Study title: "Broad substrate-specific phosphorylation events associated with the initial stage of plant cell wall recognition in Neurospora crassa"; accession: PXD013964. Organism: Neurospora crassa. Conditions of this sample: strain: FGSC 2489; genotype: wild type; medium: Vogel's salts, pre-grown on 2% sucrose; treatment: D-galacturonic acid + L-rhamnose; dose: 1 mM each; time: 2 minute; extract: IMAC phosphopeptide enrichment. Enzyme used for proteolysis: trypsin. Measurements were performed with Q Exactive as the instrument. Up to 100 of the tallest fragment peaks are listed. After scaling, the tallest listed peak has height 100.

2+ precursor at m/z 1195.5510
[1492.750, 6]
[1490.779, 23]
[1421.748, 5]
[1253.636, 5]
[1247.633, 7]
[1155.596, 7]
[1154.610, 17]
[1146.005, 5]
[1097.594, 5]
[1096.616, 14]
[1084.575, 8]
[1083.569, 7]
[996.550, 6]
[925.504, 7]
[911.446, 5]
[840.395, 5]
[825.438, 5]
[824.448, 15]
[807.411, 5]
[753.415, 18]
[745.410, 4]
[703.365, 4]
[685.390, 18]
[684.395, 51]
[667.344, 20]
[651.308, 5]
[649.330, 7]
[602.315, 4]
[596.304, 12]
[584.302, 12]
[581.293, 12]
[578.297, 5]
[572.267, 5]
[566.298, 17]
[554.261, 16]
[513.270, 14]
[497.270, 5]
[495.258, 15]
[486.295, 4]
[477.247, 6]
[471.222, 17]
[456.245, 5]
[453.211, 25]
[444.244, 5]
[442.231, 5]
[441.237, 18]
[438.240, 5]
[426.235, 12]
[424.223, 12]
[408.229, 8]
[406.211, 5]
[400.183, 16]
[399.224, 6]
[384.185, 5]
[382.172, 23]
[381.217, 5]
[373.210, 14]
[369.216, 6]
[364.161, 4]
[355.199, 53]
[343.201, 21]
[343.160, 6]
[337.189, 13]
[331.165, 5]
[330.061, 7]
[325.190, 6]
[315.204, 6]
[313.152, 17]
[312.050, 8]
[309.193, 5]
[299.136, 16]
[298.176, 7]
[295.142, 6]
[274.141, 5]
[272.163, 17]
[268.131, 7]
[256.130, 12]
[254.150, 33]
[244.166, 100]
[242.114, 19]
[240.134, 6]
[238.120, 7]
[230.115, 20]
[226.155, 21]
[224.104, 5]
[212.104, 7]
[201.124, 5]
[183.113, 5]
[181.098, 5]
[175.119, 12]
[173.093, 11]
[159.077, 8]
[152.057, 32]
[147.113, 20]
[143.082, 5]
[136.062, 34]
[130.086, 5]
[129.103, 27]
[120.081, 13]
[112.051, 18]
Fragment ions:
- y1 +K, 147.11
- y2 +P, 244.17
- y3 +E, 373.21
- y4 +L, 486.30
- y6 +PT, 684.40
- b2 +LS, 201.12
- b3 +A, 272.16
- b4 +A, 343.20
- b7 +STA, 602.32
- b8 +T, 703.37
- y1-18, 129.10
- y1-17, 130.09
- y2-18, 226.16
- y3-18, 355.20
- y7-98, 753.42
- y8-98, 824.45
- y9-98, 925.50
- y10-98, 996.55
- y11-98, 1083.57
- y12-98, 1154.61
- b2-18, 183.11
- b3-18, 254.15
- b4-18, 325.19
- b6-18, 513.27
- b7-18, 584.30
- a4, 315.20
- SAA-18 internal, 212.10
- SAA internal, 230.12
- TAT-18 internal, 256.13
- TAT internal, 274.14
- AAST internal, 331.17
- PTLE internal, 441.24
- y11-98+i, 1084.58
Interpretation: LSAASTATPS(ph)AVASATAS(ph)PTLEPK picked at isotope +1 (confidence 80%); alternatively LSAASTAT(ph)PSAVASATAS(ph)PTLEPK picked at isotope +1 (confidence 15%)
Taxon: Neurospora crassa; Measured neutral mass: 2389.087 Da (M+1 peak)